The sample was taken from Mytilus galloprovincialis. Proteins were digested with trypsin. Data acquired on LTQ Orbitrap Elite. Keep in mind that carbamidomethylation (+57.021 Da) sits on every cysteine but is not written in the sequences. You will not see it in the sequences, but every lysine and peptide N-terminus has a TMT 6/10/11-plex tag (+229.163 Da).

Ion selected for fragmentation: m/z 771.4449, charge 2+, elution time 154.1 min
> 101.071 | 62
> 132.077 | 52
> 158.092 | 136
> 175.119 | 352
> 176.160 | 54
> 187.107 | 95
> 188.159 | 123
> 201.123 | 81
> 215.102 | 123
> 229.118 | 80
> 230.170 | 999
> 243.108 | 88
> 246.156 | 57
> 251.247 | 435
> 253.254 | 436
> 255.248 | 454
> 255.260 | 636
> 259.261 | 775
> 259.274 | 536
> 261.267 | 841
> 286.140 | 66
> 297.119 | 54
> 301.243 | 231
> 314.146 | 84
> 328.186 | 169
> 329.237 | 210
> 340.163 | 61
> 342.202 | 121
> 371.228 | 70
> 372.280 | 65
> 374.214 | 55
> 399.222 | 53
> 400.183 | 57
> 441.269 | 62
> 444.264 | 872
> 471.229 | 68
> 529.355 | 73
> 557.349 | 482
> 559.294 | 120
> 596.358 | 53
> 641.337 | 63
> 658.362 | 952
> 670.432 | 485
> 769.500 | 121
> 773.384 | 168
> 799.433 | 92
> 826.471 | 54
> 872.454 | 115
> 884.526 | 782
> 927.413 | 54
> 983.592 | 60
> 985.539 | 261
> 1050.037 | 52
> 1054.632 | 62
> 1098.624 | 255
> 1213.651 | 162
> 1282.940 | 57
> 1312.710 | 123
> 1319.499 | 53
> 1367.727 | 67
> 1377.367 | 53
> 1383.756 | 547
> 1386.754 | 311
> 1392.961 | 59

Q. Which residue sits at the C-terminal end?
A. That is arginine (R).

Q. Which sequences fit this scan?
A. {"VDILVDVANQAR": "99%"}

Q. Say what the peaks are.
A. 101.071 Imm-Q, 158.092 y1-NH3, 175.119 y1, 187.107 int(VD-CO), 201.123 int(DI-CO), 215.102 int(VD), 229.118 int(DI), 230.170 intact tag, 243.108 int(NQ), 246.156 y2, 286.140 int(DVA), 301.243 a1, 314.146 int(ANQ), 328.186 int(LVD), 329.237 b1, 342.202 int(DIL), 374.214 y3, 400.183 int(DVAN), 441.269 int(DILV), 444.264 b2, 471.229 y4-NH3, 529.355 a3, 557.349 b3, 559.294 y5, 641.337 y6-NH3, 658.362 y6, 670.432 b4, 769.500 b5, 773.384 y7, 872.454 y8, 884.526 b6, 983.592 b7, 985.539 y9, 1054.632 b8, 1098.624 y10, 1213.651 y11

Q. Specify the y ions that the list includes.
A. y1, y2, y3, y5, y6, y7, y8, y9, y10 and y11.